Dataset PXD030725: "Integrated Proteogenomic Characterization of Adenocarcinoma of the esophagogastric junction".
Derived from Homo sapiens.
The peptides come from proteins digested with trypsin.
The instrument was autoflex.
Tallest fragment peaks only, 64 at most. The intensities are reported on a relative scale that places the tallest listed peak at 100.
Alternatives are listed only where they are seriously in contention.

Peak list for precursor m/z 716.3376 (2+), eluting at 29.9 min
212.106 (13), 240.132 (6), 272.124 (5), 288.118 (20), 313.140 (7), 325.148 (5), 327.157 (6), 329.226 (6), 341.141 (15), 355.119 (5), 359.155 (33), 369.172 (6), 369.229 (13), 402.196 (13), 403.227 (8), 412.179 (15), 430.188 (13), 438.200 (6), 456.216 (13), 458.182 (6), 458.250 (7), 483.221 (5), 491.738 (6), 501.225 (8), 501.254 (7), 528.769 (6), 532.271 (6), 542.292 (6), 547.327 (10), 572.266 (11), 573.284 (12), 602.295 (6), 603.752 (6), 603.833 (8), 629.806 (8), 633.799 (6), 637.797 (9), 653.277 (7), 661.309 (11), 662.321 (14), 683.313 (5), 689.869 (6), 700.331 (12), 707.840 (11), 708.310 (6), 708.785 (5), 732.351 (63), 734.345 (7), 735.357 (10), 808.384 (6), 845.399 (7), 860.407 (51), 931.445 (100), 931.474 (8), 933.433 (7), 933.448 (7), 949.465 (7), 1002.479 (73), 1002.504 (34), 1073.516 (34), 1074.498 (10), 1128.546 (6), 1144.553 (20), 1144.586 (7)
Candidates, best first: {"SAEAAAAQAEEDLR": "high"}
Modifications: none
Formula: C57H94N18O25
Calculated monoisotopic mass: 1430.6638 Da
Precursor error: -2.2 ppm
Cleavages seen: 9 of 13
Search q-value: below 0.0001
Protein match: Torsin-4A (TOR4A, Q9NXH8)
Protein positions: 328-341
Neutral mass: 1430.661 Da
Order taken from the database: S1-E3, D12-R14
Peaks accounted for: y3 (403.23), y4 (532.27), y5 (661.31), y6 (732.35), y7 (860.41), y8 (931.45), y9 (1002.48), y10 (1073.52), y11 (1144.55), b3 (288.12), b4 (359.16), b5 (430.19), b6 (501.23), b7 (572.27), b8 (700.33), b4-H2O (341.14), b5-H2O (412.18), b6-H2O (483.22), a5 (402.20), int. AEA (272.12)